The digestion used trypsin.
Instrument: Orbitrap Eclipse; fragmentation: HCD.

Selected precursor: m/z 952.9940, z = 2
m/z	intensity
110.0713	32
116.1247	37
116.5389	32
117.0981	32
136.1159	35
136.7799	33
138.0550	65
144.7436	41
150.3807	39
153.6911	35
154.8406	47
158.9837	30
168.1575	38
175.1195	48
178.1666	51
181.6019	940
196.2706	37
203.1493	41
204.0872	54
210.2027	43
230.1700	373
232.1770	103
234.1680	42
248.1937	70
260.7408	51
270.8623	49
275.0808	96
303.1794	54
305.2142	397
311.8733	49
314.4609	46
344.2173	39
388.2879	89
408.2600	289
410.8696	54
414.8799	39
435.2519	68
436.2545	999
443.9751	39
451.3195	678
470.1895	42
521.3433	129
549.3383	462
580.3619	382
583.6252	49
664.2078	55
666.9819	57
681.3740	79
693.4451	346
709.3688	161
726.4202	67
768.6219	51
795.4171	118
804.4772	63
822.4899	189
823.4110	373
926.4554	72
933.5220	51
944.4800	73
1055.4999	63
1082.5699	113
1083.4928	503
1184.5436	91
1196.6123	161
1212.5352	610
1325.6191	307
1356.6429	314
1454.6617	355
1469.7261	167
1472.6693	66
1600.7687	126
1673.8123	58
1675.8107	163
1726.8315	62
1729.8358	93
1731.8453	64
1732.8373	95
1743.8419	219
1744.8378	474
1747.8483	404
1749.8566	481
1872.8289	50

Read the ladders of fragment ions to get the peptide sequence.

The precursor appears at m/z 952.9940 with charge 2+; its neutral mass is 1903.973 Da.

Start at 19.018 (water plus a proton) and follow the y series from the C-terminus:
y1 451.3195: +432.3017 = K(+304.21)
y2 580.3619: +129.0424 = E
y3 693.4451: +113.0832 = L/I
y4 822.4899: +129.0448 = E
y6 1082.5699: +260.0800 = a gap that may be E + M (this step gives no order)
y7 1196.6123: +114.0424 = N
y8 1356.6429: +160.0306 = C(+57.02)
y9 1469.7261: +113.0832 = L/I
Taking the last y ion from MH+ leaves 435.25 = M with the terminal +304.21

b ladder, read from the N-terminal end, beginning with a proton (1.007):
b1 436.2545: +435.2472 = M with the terminal +304.21
b2 549.3383: +113.0838 = L/I
b3 709.3688: +160.0305 = C(+57.02)
b4 823.4110: +114.0422 = N
b6 1083.4928: +260.0818 = a gap that may be E + M (this step gives no order)
b7 1212.5352: +129.0424 = E
b8 1325.6191: +113.0839 = L/I
b9 1454.6617: +129.0426 = E
What remains between the final b ion and the whole peptide (MH+, less water)? 432.31 = K(+304.21)

From these steps alone: (+304.21)-MLC(+57.02)N[260.0818 Da]ELEK(+304.21). Read L as L or I.

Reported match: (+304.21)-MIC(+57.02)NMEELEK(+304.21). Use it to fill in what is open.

260.0818 = ME (calculated 260.083)
The peptide's calculated mass is 1903.970 Da.

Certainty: high, 99%
Fragment ions: 275.08: C(+57.02)N internal | 305.21: whole tag | 408.26: a1 | 436.25: b1 | 451.32: y1 | 521.34: a2 | 549.34: b2 | 580.36: y2 | 681.37: a3 | 693.45: y3 | 709.37: b3 | 795.42: a4 | 804.48: y4-H2O | 822.49: y4 | 823.41: b4 | 933.52: y5-H2O | 944.48: prec-NH3++ | 1055.50: a6 | 1082.57: y6 | 1083.49: b6 | 1184.54: a7 | 1196.61: y7 | 1212.54: b7 | 1325.62: b8 | 1356.64: y8 | 1454.66: b9 | 1469.73: y9